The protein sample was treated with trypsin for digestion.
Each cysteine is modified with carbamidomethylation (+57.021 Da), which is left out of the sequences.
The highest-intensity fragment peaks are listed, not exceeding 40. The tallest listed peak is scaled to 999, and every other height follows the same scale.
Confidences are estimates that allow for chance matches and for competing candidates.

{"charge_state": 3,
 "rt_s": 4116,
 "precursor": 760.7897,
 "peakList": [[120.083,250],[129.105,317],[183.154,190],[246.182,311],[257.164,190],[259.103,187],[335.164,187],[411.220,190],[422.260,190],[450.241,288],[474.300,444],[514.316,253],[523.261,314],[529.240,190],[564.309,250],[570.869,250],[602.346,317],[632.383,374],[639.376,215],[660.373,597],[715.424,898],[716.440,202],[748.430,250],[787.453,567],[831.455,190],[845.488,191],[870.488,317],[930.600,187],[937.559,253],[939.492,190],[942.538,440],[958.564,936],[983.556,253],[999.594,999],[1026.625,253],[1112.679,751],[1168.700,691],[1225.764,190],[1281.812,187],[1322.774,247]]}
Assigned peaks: 246.18 [y2 +VK], 474.30 [y4 +ID], 602.35 [y5 +Q], 715.42 [y6 +L], 942.54 [y8 +NI], 999.59 [y9 +G], 1112.68 [y10 +I], 1225.76 [y11 +I], 1322.77 [y12 +P], 748.43 [b8], 845.49 [b9 +P], 958.56 [b10 +L], 1168.70 [b12 +PI], 1281.81 [b13 +I], 129.11 [y1-H2O], 632.38 [b13-H2O²⁺]
First choice: GKLPPGPTPLPIIGNILQIDVK [strong]; else GKLPPGPTPLPILGNILQLDVK [very weak]
Monoisotopic mass: 2279.3617 Da
Precursor error: -6.3 ppm
Explained intensity: 55%
Backbone bonds with an ion: 11 of 21
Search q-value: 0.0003